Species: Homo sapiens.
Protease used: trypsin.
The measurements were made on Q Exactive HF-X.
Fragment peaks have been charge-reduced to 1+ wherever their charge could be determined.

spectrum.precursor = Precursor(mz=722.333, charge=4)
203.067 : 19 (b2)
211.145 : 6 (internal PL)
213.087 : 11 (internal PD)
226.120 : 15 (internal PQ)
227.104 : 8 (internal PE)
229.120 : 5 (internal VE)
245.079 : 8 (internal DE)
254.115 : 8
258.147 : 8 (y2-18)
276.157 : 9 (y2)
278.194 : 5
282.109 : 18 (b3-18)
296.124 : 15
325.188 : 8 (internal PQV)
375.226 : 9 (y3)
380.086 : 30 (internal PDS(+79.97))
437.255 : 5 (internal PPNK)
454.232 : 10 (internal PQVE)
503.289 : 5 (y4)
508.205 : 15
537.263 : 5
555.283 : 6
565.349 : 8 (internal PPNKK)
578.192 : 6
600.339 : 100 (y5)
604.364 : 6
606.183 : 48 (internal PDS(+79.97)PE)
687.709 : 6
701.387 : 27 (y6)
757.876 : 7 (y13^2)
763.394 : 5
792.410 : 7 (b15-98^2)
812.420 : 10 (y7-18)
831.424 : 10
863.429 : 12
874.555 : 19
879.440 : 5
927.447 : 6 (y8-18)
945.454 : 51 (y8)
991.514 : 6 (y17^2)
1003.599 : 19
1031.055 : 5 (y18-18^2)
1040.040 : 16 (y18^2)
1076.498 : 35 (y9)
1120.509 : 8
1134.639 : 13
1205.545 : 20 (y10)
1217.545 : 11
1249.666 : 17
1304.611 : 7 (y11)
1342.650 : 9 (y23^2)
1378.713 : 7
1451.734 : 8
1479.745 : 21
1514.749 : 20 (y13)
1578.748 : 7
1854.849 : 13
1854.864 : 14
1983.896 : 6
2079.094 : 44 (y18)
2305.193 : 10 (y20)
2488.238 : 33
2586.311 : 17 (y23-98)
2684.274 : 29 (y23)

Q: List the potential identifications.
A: DSPDS(+79.97)PEPPNKKPLVEMDETPQVEK
Match probability: 90%
Competing matches: DS(+79.97)PDSPEPPNKKPLVEMDETPQVEK [10%]